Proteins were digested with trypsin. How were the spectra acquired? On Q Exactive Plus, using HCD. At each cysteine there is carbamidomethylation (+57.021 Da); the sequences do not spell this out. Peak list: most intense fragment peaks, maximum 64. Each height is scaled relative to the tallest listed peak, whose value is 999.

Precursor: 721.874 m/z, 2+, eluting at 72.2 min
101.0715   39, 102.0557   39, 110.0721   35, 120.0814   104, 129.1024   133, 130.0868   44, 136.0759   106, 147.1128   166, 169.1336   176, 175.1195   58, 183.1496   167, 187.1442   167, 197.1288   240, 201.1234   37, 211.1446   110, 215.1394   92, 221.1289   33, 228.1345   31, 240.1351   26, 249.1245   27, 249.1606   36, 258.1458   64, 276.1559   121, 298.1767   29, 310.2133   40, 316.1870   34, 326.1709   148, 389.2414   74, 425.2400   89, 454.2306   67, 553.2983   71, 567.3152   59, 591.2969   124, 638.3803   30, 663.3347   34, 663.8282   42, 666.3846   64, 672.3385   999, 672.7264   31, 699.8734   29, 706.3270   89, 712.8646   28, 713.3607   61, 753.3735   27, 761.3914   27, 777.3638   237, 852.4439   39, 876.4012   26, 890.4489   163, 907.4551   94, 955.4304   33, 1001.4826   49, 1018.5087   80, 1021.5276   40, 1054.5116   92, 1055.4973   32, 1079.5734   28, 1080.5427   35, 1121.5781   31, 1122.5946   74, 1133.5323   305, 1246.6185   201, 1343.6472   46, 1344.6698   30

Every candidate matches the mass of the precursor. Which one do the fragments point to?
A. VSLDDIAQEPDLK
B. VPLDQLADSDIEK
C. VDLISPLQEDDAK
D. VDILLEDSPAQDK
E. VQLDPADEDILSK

VPLDQLADSDIEK (B). b and y ion matches: 3 for A, 18 for B, 3 for C, 3 for D and 6 for E.

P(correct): 0.99
Peak labels: 101.0715 is Imm-Q; 102.0557 is Imm-E; 129.1024 is y1-H2O; 130.0868 is y1-NH3; 147.1128 is y1; 169.1336 is a2; 183.1496 is internal PL-CO; 197.1288 is b2; 211.1446 is internal PL; 258.1458 is y2-H2O; 276.1559 is y2; 310.2133 is b3; 326.1709 is internal PLD; 389.2414 is y3; 425.2400 is b4; 454.2306 is internal PLDQ; 553.2983 is b5; 567.3152 is internal PLDQL; 591.2969 is y5; 663.3347 is y12-H2O++; 663.8282 is y12-NH3++; 666.3846 is b6; 672.3385 is y12++; 706.3270 is y6; 712.8646 is precursor-H2O++; 713.3607 is precursor-NH3++; 777.3638 is y7; 852.4439 is b8; 890.4489 is y8; 1001.4826 is y9-NH3; 1018.5087 is y9; 1054.5116 is b10; 1133.5323 is y10; 1246.6185 is y11